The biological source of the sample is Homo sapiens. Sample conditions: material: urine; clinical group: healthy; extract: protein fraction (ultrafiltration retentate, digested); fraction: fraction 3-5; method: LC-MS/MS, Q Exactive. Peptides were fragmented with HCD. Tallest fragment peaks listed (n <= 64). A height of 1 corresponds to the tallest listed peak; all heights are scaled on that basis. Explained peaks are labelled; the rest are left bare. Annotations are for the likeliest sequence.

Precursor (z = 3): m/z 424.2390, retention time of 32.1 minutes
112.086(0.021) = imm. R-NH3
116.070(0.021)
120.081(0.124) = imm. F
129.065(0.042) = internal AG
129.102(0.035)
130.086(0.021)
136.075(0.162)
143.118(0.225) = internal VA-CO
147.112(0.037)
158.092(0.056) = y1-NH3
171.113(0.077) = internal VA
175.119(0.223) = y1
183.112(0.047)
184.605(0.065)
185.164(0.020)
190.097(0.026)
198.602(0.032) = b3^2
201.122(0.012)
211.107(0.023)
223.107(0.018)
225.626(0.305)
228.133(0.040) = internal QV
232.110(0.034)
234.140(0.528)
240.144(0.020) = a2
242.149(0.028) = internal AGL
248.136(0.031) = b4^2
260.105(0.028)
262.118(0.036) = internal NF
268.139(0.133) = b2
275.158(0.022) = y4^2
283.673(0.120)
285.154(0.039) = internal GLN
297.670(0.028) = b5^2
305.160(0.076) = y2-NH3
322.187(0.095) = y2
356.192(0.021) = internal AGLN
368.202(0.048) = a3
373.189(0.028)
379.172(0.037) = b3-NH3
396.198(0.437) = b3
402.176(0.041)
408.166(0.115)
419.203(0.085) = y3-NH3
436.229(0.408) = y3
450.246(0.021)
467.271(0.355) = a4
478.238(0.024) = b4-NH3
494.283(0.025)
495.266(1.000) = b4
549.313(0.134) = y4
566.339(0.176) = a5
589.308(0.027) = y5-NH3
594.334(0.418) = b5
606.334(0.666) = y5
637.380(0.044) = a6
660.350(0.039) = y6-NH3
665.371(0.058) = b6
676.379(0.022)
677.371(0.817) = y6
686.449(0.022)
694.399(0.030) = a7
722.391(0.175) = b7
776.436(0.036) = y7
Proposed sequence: [Gln->pyro-Glu]-QRQVVAGLNFR (almost certain)
Mods: cyclisation to pyroglutamate on the N-terminus
Chemical formula: C56H91N19O15
Species: Homo sapiens